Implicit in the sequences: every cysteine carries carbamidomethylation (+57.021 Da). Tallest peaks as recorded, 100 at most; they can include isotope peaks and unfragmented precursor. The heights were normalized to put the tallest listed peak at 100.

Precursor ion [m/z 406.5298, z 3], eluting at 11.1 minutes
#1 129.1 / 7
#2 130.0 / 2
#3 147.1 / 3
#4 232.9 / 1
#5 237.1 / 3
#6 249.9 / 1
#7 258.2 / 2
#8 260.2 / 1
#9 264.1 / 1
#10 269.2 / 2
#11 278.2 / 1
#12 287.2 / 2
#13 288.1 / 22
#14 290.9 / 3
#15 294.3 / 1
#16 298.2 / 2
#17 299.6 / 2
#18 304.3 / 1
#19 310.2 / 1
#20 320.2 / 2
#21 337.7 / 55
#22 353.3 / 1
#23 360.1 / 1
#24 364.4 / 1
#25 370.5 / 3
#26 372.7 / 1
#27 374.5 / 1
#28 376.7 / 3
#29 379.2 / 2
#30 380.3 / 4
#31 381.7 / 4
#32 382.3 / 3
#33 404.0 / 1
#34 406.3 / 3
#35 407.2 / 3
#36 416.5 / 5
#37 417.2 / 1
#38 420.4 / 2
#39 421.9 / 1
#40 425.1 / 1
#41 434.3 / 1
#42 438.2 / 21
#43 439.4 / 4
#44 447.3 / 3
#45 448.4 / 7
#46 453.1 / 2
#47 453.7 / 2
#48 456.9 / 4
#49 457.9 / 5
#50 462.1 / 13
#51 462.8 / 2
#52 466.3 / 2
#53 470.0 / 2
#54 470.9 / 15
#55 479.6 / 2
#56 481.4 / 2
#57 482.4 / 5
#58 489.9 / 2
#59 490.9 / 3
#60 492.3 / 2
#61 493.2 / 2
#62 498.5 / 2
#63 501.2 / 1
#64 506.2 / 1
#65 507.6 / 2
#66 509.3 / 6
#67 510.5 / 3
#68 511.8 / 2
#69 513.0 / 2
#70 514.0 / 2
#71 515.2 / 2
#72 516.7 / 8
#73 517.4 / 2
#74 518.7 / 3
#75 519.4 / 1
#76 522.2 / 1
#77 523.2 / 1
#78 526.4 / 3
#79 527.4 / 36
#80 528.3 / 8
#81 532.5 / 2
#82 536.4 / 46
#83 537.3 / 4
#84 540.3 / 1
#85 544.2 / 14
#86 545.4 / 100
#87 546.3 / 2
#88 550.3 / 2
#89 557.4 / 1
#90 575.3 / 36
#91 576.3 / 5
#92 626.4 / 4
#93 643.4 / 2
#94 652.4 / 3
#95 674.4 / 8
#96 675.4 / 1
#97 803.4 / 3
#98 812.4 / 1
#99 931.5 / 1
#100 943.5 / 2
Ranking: {"KGTQEVHCMK": "99%"}
Calculated monoisotopic mass: 1216.5693 Da
Precursor mass error: -1.4 ppm
Bonds covered: 8 of 9
Residues the ladder does not order: T3-Q4
Peak annotations: 129.1 is y1-H2O | 147.1 is y1 | 288.1 is y4 2+ | 337.7 is y5 2+ | 438.2 is y3 | 439.4 is y3 M+1 | 462.1 is b8-H2O 2+ or b8-NH3 2+ | 470.9 is b8 2+ | 516.7 is y8 2+ | 527.4 is b9-H2O 2+ | 536.4 is b9 2+ | 544.2 is b5 | 545.4 is y9 2+ | 575.3 is y4 | 576.3 is y4 M+1 | 643.4 is b6 | 674.4 is y5 | 675.4 is y5 M+1 | 803.4 is y6

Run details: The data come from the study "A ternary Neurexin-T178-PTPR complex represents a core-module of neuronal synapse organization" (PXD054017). The study's record names Mus musculus and Rattus norvegicus. The protease here was trypsin. Fragmentation method: CID. Expect fragment mass errors of up to 0.5 m/z.